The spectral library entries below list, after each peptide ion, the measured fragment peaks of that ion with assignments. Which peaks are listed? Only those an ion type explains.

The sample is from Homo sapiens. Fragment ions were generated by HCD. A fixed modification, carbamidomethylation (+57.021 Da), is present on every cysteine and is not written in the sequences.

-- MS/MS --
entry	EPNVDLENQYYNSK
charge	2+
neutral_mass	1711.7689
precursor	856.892
	[129.102,6] y1-18
	[147.113,8] y1
	[186.124,54] internal-NV-28
	[209.092,11] b2-18
	[214.119,11] internal-NV
	[234.145,26] y2
	[323.135,100] b3-18
	[329.146,26] internal-NVD
	[331.159,7] y3-17
	[348.188,43] y3
	[422.204,76] b4-18
	[511.252,45] y4
	[537.233,79] b5-18
	[650.313,20] b6-18
	[674.321,33] y5
	[785.344,7] y6-17
	[802.368,8] y6
	[916.419,53] y7
	[1021.452,8] b9-18
	[1045.465,39] y8
	[1158.538,33] y9
	[1184.531,11] b10-18
	[1273.570,78] y10
Confidence: 0.99

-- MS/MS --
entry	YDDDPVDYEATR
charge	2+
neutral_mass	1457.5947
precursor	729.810
	[136.076,57] immonium Y
	[251.104,17] a2
	[279.098,18] b2
	[394.124,34] b3
	[475.735,14] y8^2
	[476.238,16] y4
	[509.154,17] b4
	[639.311,16] y5
	[754.344,12] y6
	[853.413,17] y7
	[950.462,100] y8
	[1065.489,11] y9
	[1180.524,28] y10
Confidence: 0.99